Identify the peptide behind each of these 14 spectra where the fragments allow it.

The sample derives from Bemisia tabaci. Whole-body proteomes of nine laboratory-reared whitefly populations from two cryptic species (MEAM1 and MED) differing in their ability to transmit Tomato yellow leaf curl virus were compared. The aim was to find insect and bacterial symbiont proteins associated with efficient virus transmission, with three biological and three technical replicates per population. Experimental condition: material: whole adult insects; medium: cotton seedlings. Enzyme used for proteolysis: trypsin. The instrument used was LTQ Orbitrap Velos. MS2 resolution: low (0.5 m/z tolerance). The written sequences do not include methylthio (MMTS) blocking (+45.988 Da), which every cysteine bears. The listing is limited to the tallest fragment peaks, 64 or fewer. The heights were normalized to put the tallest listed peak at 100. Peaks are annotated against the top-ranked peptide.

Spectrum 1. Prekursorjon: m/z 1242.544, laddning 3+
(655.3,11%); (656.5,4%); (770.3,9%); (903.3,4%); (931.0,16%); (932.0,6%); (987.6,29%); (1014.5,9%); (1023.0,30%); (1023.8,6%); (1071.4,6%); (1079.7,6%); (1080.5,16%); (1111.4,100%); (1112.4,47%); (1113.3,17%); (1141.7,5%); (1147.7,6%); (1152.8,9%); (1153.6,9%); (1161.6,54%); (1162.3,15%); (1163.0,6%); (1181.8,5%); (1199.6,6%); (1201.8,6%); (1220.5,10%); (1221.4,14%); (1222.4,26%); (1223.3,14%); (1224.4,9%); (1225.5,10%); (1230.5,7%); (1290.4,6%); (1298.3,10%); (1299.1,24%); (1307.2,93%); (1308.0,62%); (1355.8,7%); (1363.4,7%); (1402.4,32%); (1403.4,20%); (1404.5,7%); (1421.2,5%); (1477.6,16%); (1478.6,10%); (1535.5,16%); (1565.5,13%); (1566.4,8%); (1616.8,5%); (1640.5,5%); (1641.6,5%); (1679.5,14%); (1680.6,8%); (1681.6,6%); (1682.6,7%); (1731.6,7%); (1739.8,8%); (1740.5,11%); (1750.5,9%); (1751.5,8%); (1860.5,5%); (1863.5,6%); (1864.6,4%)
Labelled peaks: 770.3 y6+ | 1111.4 y9+ +PML | 1402.4 y11+ +YQ | 1565.5 y12+ +Y | 1679.5 y13+ +N | 1750.5 y14+ +A | 1363.4 b11+ | 1640.5 b13+ +NY | 1860.5 b15+ +GY | 931.0 b15++ | 987.6 b16++ +L | 1023.0 b17++ +A | 1080.5 b18++ +N | 1161.6 b19++ +Y | 1307.2 b21++ +YQ | 1355.8 b22++ +P | 1421.2 b23++ +M | 1616.8 b26++ +LDY | 1739.8 b28++ +MD | 1221.4 y10-H2O+ | 1222.4 y10-NH3+ | 1230.5 b10-H2O+ | 1220.5 a10+ | 655.3 y5+ or b5+ | 1152.8 b19-H2O++ or b19-NH3++ | 1477.6 b12+ or b24++ | 1535.5 y25++ or b25++ | 1112.4 y9+ isotope | 1223.3 y10-NH3+ isotope | 1403.4 y11+ isotope | 1566.4 y12+ isotope | 1641.6 b13+ isotope | 1751.5 y14+ isotope
Hits: {"WHHPPTSIYEDNYGYLANYYQPMLDYMDAR via the M+2 peak": 0.65, "WHHPPTSIYEDNYGYLAN(+0.98)YYQPMLDYMDAR via the M+1 peak": 0.30}
Deamidation and a 13C precursor both add about 1 Da.

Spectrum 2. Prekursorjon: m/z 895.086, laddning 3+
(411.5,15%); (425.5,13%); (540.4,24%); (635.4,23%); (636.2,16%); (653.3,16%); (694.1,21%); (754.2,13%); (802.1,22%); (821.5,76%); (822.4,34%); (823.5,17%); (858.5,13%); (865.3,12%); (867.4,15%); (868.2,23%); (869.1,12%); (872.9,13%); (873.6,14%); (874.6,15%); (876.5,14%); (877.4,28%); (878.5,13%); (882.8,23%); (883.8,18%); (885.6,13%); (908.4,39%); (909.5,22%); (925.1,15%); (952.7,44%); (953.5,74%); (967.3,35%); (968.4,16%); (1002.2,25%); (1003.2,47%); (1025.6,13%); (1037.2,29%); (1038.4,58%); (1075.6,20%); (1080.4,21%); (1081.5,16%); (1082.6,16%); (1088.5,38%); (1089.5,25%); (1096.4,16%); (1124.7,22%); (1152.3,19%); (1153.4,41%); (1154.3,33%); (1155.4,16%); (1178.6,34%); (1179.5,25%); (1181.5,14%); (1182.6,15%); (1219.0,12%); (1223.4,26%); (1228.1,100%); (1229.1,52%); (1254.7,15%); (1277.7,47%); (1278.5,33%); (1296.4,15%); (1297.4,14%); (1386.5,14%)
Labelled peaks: 653.3 y5+ | 821.5 y7+ +PA | 908.4 y8+ +S | 1223.4 y11+ +GEE | 1386.5 y12+ +Y | 694.1 y12++ | 802.1 y14++ +TD | 858.5 y15++ +I | 1075.6 y19++ | 1178.6 y21++ +GC | 1228.1 y22++ +V | 1277.7 y23++ +V | 868.2 b8+ | 967.3 b9+ +V | 1080.4 b10+ +I | 1181.5 b11+ +T | 1296.4 b12+ +D | 1254.7 b23++ | 822.4 y7+ isotope | 869.1 b8+ isotope | 909.5 y8+ isotope | 968.4 b9+ isotope | 1081.5 b10+ isotope | 1297.4 b12+ isotope
Hits: {"KVVGCSCVVITDYGEESPALDHLR via the M+1 peak": 0.99}
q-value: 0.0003; Stretches of unproven order: G4-C5, S6-V8, G14-E16, P18-A19, L20-L23

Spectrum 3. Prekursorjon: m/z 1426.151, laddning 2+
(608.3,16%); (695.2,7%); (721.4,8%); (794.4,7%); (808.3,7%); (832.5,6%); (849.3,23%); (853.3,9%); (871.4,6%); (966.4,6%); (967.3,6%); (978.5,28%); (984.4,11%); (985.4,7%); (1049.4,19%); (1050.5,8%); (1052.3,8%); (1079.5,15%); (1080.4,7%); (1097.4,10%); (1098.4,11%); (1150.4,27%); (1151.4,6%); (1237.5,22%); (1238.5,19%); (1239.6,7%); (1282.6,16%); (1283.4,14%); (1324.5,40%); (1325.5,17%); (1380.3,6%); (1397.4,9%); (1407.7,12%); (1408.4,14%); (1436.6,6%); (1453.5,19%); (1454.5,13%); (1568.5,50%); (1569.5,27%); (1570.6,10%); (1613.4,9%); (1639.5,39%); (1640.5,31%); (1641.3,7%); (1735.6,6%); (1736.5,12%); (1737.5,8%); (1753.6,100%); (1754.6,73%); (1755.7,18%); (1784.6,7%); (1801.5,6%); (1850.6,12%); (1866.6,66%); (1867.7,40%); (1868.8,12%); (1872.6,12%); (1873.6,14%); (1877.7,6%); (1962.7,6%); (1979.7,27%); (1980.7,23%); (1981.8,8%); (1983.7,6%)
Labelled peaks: 608.3 y5+ | 721.4 y6+ +I | 849.3 y7+ +Q | 978.5 y8+ +E | 1049.4 y9+ +A | 1150.4 y10+ +T | 1237.5 y11+ +S | 1324.5 y12+ +S | 1453.5 y13+ +E | 1568.5 y14+ +D | 1639.5 y15+ +A | 1753.6 y16+ +N | 1866.6 y17+ +L | 1979.7 y18+ +L | 871.4 b8+ | 984.4 b9+ +L | 1097.4 b10+ +L | 1282.6 b12+ +NA | 1397.4 b13+ +D | 1613.4 b15+ +ES | 1801.5 b17+ +ST | 1872.6 b18+ +A | 1436.6 y13-NH3+ | 1735.6 y16-H2O+ | 1736.5 y16-NH3+ | 1962.7 y18-NH3+ | 1098.4 y20-H2O++ | 853.3 b8-H2O+ | 966.4 b9-H2O+ | 1079.5 b10-H2O+ | 1380.3 b13-NH3+ | 1784.6 b17-NH3+ | 1983.7 b19-H2O+ | 985.4 b9+ isotope | 1050.5 y9+ isotope | 1080.4 b10-H2O+ isotope | 1151.4 y10+ isotope | 1238.5 y11+ isotope | 1283.4 b12+ isotope | 1325.5 y12+ isotope | 1454.5 y13+ isotope | 1569.5 y14+ isotope | 1640.5 y15+ isotope | 1737.5 y16-NH3+ isotope | 1754.6 y16+ isotope | 1867.7 y17+ isotope | 1873.6 b18+ isotope | 1980.7 y18+ isotope
Hits: {"ASSEDFYALLNADESSTAEQINAEFK via the M+1 peak": 0.99}
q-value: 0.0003; Stretches of unproven order: A1-A8, N22-K26

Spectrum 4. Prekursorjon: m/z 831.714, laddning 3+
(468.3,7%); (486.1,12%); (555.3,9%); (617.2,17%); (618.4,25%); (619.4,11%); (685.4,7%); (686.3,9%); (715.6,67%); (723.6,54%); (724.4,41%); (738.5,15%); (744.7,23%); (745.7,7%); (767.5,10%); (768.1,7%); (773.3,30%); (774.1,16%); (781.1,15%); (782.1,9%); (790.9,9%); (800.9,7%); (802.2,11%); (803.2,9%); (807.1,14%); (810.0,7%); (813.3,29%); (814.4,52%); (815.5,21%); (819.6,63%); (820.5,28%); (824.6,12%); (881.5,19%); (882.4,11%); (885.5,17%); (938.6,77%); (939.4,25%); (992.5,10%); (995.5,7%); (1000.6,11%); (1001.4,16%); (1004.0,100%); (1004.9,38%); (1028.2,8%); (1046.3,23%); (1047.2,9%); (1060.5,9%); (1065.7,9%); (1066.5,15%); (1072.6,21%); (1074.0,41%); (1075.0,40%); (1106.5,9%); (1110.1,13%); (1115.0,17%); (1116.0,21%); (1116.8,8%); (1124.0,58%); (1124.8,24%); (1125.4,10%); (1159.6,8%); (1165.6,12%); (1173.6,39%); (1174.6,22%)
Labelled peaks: 781.1 y15++ | 824.6 y16++ +S | 881.5 y17++ +N | 938.6 y18++ +N | 1004.0 y19++ +M | 1072.6 y20++ +H | 715.6 y20+++ | 1116.0 y21++ +S | 1159.6 y22++ +S | 486.1 b5+ | 617.2 b6+ +M | 1046.3 b10+ | 885.5 b17++ | 1124.0 b22++ | 1173.6 b23++ +V | 468.3 b5-H2O+ | 1125.4 b11-H2O+ | 618.4 y12++ or y6-H2O+ | 723.6 y7+ or y14++ | 1047.2 b10+ isotope
Hits: {"SSSSHMNNSNPNPSRGDSSGFVVK via the M+1 peak": 0.99}
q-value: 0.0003; Stretches of unproven order: P11-D17, S18-V22

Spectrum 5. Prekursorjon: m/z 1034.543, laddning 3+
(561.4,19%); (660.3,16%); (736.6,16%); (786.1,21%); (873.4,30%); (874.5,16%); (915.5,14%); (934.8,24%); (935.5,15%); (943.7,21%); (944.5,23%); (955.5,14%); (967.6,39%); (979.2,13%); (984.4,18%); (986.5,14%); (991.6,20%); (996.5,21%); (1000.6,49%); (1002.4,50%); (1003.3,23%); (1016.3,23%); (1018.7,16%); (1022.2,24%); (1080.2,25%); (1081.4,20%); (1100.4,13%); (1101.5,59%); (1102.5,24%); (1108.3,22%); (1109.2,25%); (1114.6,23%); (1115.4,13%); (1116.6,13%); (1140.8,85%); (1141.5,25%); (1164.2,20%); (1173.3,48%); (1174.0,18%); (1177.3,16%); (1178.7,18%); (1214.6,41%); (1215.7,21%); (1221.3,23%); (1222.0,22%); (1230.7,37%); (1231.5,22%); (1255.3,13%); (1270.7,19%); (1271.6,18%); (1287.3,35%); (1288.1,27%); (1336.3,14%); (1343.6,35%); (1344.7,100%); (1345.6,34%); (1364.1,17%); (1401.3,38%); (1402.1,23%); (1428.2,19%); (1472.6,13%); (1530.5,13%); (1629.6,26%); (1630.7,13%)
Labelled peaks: 660.3 y6+ | 873.4 y8+ +NV | 1002.4 y9+ +E | 1101.5 y10+ +V | 1214.6 y11+ +I | 1343.6 y12+ +E | 786.1 y14++ +VK | 915.5 y16++ +EE | 979.2 y17++ +K | 1080.2 y19++ +TT | 1173.3 y21++ +EG | 1230.7 y22++ +D | 1287.3 y23++ +L | 1344.7 y24++ +D | 1401.3 y25++ +L | 967.6 y26+++ +V | 1629.6 b15+ | 1000.6 b18++ +KEI | 1114.6 b20++ +VE | 1221.3 b22++ +NV | 1270.7 b23++ +V | 1364.1 b25++ +GE | 1428.2 b26++ +E | 984.4 y9-H2O+ | 991.6 b18-H2O++ | 874.5 y8+ isotope | 1003.3 y9+ isotope | 1102.5 y10+ isotope | 1215.7 y11+ isotope | 1630.7 b15+ isotope
Hits: {"ISVLDLDEGTTKEEVKEIVENVVGEEVK via the M+1 peak": 0.99}
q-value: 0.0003; Stretches of unproven order: I1-S2, E8-G9, N21-V22, G24-E25, V27-K28

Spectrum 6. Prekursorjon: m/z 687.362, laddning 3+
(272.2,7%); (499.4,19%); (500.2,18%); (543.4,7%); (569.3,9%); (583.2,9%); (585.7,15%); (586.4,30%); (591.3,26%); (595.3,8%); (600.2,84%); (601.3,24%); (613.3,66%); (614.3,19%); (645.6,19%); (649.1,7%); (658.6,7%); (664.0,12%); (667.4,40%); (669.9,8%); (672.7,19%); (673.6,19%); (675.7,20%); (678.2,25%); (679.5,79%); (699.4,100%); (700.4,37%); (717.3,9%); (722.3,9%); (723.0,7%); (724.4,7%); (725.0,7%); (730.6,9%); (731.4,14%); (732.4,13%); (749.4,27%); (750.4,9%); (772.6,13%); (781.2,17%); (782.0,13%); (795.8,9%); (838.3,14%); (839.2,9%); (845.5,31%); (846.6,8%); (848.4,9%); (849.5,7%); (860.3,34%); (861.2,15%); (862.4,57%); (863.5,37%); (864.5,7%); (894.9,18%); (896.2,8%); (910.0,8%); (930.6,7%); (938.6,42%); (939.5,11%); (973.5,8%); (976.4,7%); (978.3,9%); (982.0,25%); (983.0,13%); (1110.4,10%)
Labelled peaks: 272.2 y2+ +PR | 499.4 y4+ +NL | 600.2 y5+ +T | 699.4 y6+ +V | 862.4 y7+ +Y | 845.5 y14++ | 910.0 y15++ +E | 938.6 y16++ +G | 982.0 y17++ +S | 613.3 b6+ | 543.4 b10++ | 838.3 b15++ | 894.9 b16++ +L | 583.2 y5-NH3+ | 595.3 b6-H2O+ | 781.2 y13++ or b14++ | 601.3 y5+ isotope | 614.3 b6+ isotope | 700.4 y6+ isotope | 863.5 y7+ isotope
Hits: {"PSGEEIKETNLYVTNLPR": 0.99}
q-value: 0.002; Stretches of unproven order: E5-I6, K7-N10, P17-R18

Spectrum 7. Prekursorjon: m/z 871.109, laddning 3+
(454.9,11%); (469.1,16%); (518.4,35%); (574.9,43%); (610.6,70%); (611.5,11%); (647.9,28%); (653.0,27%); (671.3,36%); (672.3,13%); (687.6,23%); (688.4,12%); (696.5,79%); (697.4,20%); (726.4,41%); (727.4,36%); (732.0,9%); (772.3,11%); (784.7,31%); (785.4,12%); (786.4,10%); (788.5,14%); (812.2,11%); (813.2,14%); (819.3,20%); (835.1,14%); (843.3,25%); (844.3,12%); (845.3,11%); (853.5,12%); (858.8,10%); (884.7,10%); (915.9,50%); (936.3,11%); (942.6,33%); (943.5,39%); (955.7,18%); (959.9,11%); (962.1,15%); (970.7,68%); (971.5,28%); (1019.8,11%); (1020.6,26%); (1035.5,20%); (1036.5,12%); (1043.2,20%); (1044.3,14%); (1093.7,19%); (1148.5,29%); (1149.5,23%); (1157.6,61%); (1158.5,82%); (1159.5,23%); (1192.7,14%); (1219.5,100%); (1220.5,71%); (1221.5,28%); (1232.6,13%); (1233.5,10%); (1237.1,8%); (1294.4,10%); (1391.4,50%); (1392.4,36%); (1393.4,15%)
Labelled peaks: 671.3 y5+ | 843.3 y7+ +GD | 942.6 y8+ +V | 1157.6 y10+ +NT | 1294.4 y11+ +H | 647.9 y11++ | 1391.4 y12+ +P | 696.5 y12++ | 732.0 y13++ +A | 788.5 y14++ +L | 1237.1 y22++ | 726.4 b6+ | 469.1 b8++ +PI | 1035.5 b9+ +V | 518.4 b9++ | 1148.5 b10+ +L | 574.9 b10++ | 1219.5 b11+ +A | 610.6 b11++ | 784.7 b14++ +PHN | 835.1 b15++ +T | 884.7 b16++ +V | 970.7 b18++ +GD | 1093.7 b20++ +VF | 1158.5 b21++ +E | 1232.6 b22++ +C | 672.3 y5+ isotope | 844.3 y7+ isotope | 1036.5 b9+ isotope | 1149.5 b10+ isotope | 1220.5 b11+ isotope | 1392.4 y12+ isotope
Hits: {"HGFIRDPIVLAPHNTVGDVFECK via the M+1 peak": 0.99}
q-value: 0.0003; Stretches of unproven order: G2-D6, P7-I8, G17-D18, V19-F20

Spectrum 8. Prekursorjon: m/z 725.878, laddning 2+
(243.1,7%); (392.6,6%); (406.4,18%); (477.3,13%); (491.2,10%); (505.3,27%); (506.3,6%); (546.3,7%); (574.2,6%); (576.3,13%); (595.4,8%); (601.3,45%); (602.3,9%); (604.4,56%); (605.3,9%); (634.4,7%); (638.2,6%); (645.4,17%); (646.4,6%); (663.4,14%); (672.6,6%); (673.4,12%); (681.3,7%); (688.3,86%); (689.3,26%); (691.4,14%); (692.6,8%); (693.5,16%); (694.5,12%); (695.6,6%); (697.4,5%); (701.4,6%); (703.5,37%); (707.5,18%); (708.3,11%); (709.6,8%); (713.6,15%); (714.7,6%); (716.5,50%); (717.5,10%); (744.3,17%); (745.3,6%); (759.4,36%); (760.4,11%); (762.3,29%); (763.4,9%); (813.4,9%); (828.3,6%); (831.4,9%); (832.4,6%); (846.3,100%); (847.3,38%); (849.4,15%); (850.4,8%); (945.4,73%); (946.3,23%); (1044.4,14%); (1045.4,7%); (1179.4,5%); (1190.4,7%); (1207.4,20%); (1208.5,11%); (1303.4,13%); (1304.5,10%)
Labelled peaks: 601.3 y5+ | 688.3 y6+ +S | 759.4 y7+ +A | 846.3 y8+ +S | 945.4 y9+ +V | 1044.4 y10+ +V | 1207.4 y11+ +Y | 505.3 b4+ | 604.4 b5+ +V | 691.4 b6+ +S | 762.3 b7+ +A | 849.4 b8+ +S | 1190.4 b11+ +PED | 1303.4 b12+ +I | 828.3 y8-H2O+ | 595.4 y11-H2O++ | 673.4 b6-H2O+ | 744.3 b7-H2O+ | 831.4 b8-H2O+ | 477.3 a4+ | 576.3 a5+ | 716.5 precursor-H2O++ | 506.3 b4+ isotope | 602.3 y5+ isotope | 605.3 b5+ isotope | 689.3 y6+ isotope | 745.3 b7-H2O+ isotope | 760.4 y7+ isotope | 763.4 b7+ isotope | 832.4 b8-H2O+ isotope | 847.3 y8+ isotope | 850.4 b8+ isotope | 1045.4 y10+ isotope | 1208.5 y11+ isotope | 1304.5 b12+ isotope
Hits: {"IEYVVSASPEDIK via the M+1 peak": 0.99}
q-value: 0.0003; Stretches of unproven order: I1-E2, P9-D11

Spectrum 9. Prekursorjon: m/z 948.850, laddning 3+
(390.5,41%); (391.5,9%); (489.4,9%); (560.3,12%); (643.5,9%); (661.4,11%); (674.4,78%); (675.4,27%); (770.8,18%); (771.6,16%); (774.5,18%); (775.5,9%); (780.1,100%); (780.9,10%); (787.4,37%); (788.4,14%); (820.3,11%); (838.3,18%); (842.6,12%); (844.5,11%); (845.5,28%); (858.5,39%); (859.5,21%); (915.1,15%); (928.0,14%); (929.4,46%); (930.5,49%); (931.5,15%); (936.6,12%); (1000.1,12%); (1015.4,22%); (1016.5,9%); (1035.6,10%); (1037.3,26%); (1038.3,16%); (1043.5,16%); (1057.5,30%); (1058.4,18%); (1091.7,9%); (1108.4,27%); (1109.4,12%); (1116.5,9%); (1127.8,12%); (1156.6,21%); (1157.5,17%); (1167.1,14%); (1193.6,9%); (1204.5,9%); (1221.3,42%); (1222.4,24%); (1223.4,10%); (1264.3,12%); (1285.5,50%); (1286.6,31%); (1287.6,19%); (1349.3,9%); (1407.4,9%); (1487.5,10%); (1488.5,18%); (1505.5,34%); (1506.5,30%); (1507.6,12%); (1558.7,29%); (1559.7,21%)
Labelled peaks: 661.4 y7+ | 774.5 y8+ +L | 845.5 y9+ +A | 1015.4 y11+ +GI | 1116.5 y12+ +T | 1558.7 y17+ | 780.1 y17++ | 844.5 y18++ +E | 858.5 y26+++ | 930.5 b9+ | 1043.5 b10+ +I | 1156.6 b11+ +I | 1285.5 b12+ +E | 643.5 b12++ | 915.1 b18++ | 1000.1 b20++ +GI | 1035.6 b21++ +A | 1127.8 b23++ +LA | 1264.3 b26++ +MAA | 1349.3 b28++ +AV | 775.5 y8+ isotope | 931.5 b9+ isotope | 1016.5 y11+ isotope | 1157.5 b11+ isotope | 1286.6 b12+ isotope | 1559.7 y17+ isotope
Hits: {"NGVLKPGYTIIEPSSGNTGIALAMAAAVK via the M+1 peak": 0.99}
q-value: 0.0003; Stretches of unproven order: N1-V3, L4-T9, P13-N17, G19-I20, M24-A26, A27-V28

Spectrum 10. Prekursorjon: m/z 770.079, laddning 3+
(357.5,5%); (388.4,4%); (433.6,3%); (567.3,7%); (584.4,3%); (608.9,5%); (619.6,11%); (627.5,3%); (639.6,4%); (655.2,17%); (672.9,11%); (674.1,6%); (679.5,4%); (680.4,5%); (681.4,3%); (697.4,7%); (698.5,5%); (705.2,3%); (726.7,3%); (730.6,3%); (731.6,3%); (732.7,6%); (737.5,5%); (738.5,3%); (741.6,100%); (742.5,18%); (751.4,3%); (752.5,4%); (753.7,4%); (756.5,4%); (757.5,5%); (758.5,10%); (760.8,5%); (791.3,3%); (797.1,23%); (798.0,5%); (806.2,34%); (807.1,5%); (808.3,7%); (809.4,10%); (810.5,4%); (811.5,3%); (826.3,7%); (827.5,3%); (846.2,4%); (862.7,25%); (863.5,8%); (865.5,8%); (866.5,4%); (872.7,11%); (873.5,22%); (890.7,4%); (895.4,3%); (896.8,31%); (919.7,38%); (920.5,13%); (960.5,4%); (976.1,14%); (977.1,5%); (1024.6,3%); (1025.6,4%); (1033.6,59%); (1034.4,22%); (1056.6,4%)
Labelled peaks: 865.5 y8+ | 619.6 y11++ +PFQ | 741.6 y13++ +PF | 806.2 y14++ +E | 862.7 y15++ +L | 919.7 y16++ +N | 976.1 y17++ +L | 1033.6 y18++ +D | 697.4 b6+ | 797.1 y14-H2O++ | 567.3 b5-NH3+ | 809.4 b7-NH3+ | 810.5 b7-NH3+ isotope | 866.5 y8+ isotope
Hits: {"LQDLNLEPFPFQPEPAKPAR via the M+1 peak": 0.90}
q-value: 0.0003; Stretches of unproven order: L1-Q2, P8-F9, P10-Q12, P13-R20

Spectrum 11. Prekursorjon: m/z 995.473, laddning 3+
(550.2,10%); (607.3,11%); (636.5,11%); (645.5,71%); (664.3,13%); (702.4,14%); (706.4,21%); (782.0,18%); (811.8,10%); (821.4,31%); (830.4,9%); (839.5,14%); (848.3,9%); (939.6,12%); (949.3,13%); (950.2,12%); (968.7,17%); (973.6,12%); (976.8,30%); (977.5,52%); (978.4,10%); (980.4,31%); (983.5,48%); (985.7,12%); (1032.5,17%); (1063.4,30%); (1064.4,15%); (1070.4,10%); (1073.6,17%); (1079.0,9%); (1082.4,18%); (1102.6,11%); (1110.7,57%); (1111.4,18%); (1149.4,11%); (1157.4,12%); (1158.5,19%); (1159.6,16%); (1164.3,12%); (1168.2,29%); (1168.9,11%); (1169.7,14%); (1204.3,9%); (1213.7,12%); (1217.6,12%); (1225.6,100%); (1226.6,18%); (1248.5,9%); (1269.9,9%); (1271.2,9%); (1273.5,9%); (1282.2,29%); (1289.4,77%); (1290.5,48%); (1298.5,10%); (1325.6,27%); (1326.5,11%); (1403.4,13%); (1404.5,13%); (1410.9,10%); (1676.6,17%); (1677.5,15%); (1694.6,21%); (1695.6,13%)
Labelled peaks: 706.4 y6+ | 821.4 y7+ +D | 949.3 y8+ +Q | 1063.4 y9+ +N | 1289.4 y11+ +PE | 645.5 y11++ | 1403.4 y12+ +N | 702.4 y12++ | 976.8 y16++ | 1110.7 y19++ +GPI | 1168.2 y20++ +D | 1225.6 y21++ +D | 1282.2 y22++ +I | 1325.6 y23++ +S | 1694.6 b15+ | 848.3 b15++ | 1269.9 b22++ | 1298.5 b12-H2O+ | 782.0 b14-H2O++ | 1082.4 b19++ or y18++ | 1064.4 y9+ isotope | 1290.5 y11+ isotope | 1404.5 y12+ isotope | 1695.6 b15+ isotope
Hits: {"EGFSIDDGPIREYTNPENQDFLDAIK via the M+1 peak": 0.98}
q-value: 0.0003; Stretches of unproven order: E1-F3, G8-I10, R11-T14, P16-E17, F21-L22, D23-K26

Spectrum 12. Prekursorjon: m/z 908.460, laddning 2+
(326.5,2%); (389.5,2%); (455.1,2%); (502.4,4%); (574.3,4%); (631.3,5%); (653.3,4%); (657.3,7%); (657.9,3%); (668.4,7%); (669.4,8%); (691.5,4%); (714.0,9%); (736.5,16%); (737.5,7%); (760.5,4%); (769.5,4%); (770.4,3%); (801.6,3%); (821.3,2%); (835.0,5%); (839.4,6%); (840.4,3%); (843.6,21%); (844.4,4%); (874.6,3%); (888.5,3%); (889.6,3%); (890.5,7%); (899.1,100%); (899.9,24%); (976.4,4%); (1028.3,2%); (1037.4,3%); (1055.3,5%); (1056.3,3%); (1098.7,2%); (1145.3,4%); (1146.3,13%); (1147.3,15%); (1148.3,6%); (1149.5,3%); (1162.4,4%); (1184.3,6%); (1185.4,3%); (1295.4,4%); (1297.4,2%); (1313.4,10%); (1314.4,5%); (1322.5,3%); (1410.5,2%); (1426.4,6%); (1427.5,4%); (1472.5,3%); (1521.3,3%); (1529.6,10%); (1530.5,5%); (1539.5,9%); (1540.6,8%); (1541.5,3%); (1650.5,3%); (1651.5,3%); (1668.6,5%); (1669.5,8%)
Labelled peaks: 631.3 y5+ | 976.4 y8+ +SEE | 1162.4 y9+ +W | 1529.6 y13+ | 843.6 y14++ +R | 839.4 b7+ | 1055.3 b9+ +SE | 1184.3 b10+ +E | 1313.4 b11+ +E | 1426.4 b12+ +L | 714.0 b12++ | 1539.5 b13+ +L | 1668.6 b14+ +E | 1145.3 y9-NH3+ | 821.3 b7-H2O+ | 1037.4 b9-H2O+ | 1295.4 b11-H2O+ | 899.1 precursor-H2O++ | 840.4 b7+ isotope | 1056.3 b9+ isotope | 1185.4 b10+ isotope | 1314.4 b11+ isotope | 1427.5 b12+ isotope | 1530.5 y13+ isotope | 1540.6 b13+ isotope
Hits: {"ERPAAQWSEEELLEK via the M+1 peak": 0.99}
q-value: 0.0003; Stretches of unproven order: P3-Q6, S8-E9

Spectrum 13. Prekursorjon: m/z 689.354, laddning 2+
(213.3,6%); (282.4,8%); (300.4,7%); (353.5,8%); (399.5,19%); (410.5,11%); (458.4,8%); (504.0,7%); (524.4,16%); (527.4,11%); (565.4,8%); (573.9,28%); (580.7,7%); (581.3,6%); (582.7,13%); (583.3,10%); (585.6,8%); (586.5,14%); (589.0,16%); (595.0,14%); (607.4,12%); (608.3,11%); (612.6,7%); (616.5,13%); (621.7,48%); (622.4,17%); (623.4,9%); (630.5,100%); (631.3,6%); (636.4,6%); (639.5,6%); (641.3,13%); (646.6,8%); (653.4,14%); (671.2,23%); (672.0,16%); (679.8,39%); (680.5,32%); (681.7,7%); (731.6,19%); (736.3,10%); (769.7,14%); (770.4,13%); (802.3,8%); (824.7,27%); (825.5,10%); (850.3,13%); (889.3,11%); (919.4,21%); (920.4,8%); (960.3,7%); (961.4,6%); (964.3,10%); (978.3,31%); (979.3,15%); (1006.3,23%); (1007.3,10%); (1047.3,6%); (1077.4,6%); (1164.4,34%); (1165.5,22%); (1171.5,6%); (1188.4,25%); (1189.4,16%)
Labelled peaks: 527.4 y5+ | 641.3 y6+ +N | 770.4 y7+ +E | 919.4 y8+ +C | 1006.3 y9+ +S | 1077.4 y10+ +A | 1164.4 y11+ +S | 582.7 y11++ | 639.5 y12++ +I | 213.3 b2+ +VI | 458.4 b5+ +SAS | 736.3 b7+ +CE | 850.3 b8+ +N | 978.3 b9+ +K | 1188.4 b11+ +PL | 589.0 b6-H2O+ | 960.3 b9-H2O+ | 1171.5 b11-NH3+ | 1047.3 a10+ | 630.5 b12++ or y12-H2O++ | 679.8 precursor-H2O++ | 920.4 y8+ isotope | 979.3 b9+ isotope | 1007.3 y9+ isotope | 1165.5 y11+ isotope | 1189.4 b11+ isotope
Hits: {"VISASCENKPLAV via the M+1 peak": 0.99}
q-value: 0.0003; Stretches of unproven order: P10-L11, A12-V13

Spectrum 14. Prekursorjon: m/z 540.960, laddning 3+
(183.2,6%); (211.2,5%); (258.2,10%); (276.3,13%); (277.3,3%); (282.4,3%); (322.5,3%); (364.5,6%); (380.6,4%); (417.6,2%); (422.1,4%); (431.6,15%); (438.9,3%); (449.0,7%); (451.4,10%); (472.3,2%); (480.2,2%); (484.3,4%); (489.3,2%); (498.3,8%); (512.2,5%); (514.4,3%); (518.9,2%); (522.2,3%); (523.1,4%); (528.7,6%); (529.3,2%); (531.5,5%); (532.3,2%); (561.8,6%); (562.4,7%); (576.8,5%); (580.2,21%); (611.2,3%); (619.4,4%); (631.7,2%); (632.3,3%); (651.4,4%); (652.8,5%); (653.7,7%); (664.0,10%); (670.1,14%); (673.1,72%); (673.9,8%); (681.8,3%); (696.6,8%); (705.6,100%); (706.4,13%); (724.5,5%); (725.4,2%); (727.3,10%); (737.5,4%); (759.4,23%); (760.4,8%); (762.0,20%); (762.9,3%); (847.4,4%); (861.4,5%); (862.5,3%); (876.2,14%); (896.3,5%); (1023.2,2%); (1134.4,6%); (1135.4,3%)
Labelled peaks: 276.3 y2+ +EK | 759.4 y7+ | 619.4 y11++ | 670.1 y12++ +T | 705.6 y13++ +A | 762.0 y14++ +L | 211.2 b2+ +PL | 282.4 b3+ +A | 498.3 b5+ +TD | 724.5 b7+ +LL | 861.4 b8+ +H | 431.6 b8++ | 580.2 b11++ +PSL | 673.1 b13++ +AD | 737.5 b14++ +E | 258.2 y2-H2O+ | 664.0 b13-H2O++ | 183.2 a2+ | 725.4 b7+ isotope | 760.4 y7+ isotope | 862.5 b8+ isotope
Hits: {"PLATDLLHPSLADEK via the M+1 peak": 0.99}
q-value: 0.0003; Stretches of unproven order: P9-L11, A12-D13